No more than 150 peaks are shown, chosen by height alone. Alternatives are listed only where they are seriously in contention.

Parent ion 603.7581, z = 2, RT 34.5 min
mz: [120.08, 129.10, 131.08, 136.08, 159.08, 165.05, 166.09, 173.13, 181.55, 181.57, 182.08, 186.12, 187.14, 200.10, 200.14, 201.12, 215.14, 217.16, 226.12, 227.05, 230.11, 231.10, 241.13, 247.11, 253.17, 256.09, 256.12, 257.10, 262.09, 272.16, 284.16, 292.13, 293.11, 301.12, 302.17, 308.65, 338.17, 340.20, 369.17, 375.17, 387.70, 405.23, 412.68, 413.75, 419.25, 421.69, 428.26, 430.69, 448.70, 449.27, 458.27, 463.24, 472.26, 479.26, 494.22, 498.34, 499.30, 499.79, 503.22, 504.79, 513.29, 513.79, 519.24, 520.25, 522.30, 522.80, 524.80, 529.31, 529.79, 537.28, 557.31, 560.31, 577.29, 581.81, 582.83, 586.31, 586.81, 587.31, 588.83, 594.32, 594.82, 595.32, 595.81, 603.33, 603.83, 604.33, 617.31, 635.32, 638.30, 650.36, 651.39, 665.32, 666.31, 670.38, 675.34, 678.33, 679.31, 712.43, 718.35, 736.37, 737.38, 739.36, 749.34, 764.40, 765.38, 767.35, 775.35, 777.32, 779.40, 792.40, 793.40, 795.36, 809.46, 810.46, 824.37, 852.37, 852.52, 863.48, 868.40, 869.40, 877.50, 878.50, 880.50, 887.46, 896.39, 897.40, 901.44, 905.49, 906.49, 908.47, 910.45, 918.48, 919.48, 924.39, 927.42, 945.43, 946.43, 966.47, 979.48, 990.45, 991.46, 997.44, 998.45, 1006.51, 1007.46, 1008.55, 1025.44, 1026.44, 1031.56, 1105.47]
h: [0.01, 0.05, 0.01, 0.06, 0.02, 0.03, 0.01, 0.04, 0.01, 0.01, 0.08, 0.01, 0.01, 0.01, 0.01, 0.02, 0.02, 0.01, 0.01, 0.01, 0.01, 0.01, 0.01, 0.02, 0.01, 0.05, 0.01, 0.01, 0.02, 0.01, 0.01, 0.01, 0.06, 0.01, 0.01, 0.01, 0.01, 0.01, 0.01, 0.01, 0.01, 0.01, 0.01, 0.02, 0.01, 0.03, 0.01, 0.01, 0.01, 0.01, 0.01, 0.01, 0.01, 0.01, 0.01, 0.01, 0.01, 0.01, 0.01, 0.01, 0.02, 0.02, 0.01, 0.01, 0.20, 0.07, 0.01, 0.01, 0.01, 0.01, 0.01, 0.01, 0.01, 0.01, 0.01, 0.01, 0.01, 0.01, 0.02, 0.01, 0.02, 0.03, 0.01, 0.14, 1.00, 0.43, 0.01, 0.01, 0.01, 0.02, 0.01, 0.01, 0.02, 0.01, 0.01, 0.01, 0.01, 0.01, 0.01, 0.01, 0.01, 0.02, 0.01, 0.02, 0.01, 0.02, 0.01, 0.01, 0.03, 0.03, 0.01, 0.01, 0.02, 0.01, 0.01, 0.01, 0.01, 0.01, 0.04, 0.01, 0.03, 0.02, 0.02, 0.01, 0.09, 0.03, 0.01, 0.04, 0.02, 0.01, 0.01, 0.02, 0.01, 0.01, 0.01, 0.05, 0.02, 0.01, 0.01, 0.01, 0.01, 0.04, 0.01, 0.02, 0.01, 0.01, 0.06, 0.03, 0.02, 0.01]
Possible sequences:
#1 TC(cam)TRFTEEY (confident)
Modifications: carbamidomethylation on C2
Chemical formula: C51H75N13O19S
Precursor error: -0.5 ppm
Explained intensity: 18%
Backbone bonds with an ion: 7 of 8
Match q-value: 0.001
Source protein: Calcium/calmodulin-dependent protein kinase type II subunit alpha (CAMK2A, Q9UQM7)
Location: 5-13
Organism: Homo sapiens
Measured neutral mass: 1205.502 Da
Peptide ends: one end was not made by the enzyme
Annotation:
y1 +Y: 182.08
y7: 945.43
y8 +C(cam): 1105.47
b2 +TC(cam): 262.09
b4 +TR: 519.24
b5 +F: 666.31
b6 +T: 767.35
b7 +E: 896.39
b7^2+: 448.70
b8 +E: 1025.44
y2-18: 293.11
y7-18: 927.42
b6-18: 749.34
b6-18^2+: 375.17
a6: 739.36
a7: 868.40
a8: 997.44
Imm-F: 120.08
Imm-Y: 136.08
a7 iso1: 869.40
b7 iso1: 897.40
y7 iso1: 946.43
a8 iso1: 998.45
b8 iso1: 1026.44

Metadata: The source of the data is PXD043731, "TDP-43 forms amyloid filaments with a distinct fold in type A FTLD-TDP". Species of origin: Homo sapiens. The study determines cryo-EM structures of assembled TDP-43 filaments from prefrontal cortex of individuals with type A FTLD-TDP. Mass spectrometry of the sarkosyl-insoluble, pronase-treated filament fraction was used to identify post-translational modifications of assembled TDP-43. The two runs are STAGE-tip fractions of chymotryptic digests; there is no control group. The proteins had been digested by chymotrypsin. Fragment spectra were generated by HCD and measured on Orbitrap Eclipse.